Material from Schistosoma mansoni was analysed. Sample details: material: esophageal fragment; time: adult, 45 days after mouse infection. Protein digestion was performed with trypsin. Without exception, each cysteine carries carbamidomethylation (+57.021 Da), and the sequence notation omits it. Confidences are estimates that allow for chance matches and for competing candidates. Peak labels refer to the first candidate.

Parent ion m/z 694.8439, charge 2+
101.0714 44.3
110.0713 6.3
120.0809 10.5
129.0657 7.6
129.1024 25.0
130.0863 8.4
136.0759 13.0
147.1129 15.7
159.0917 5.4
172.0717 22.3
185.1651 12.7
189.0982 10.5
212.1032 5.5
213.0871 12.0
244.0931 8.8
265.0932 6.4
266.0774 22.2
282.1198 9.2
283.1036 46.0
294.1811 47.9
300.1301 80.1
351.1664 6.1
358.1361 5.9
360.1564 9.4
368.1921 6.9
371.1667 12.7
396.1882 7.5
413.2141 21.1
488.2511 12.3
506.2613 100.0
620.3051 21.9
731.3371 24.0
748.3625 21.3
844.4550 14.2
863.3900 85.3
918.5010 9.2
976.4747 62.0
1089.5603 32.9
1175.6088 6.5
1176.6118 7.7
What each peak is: 147.1129 [y1 +K], 294.1811 [y2 +F], 506.2613 [y4 +PD], 620.3051 [y5 +N], 748.3625 [y6 +Q], 863.3900 [y7 +D], 976.4747 [y8 +I], 1089.5603 [y9 +L], 172.0717 [b2 +NG], 300.1301 [b3 +Q], 413.2141 [b4 +L], 129.1024 [y1-H2O], 130.0863 [y1-NH3], 488.2511 [y4-H2O], 731.3371 [y6-NH3], 282.1198 [b3-H2O], 283.1036 [b3-NH3], 396.1882 [b4-NH3], 212.1032 [int(NP)], 213.0871 [int(PD)], 244.0931 [int(DQ)], 358.1361 [int(DQN)], 360.1564 [int(PDF)], 101.0714 [imm Q], 120.0809 [imm F]
Hits:
1. NGQLIDQNPDFK, very high, 99%
Modifications: none; Elemental formula: C60H93N17O21; Monoisotopic mass: 1387.6732 Da; Precursor mass error: +0.0 ppm; Cleavages seen: 9 of 11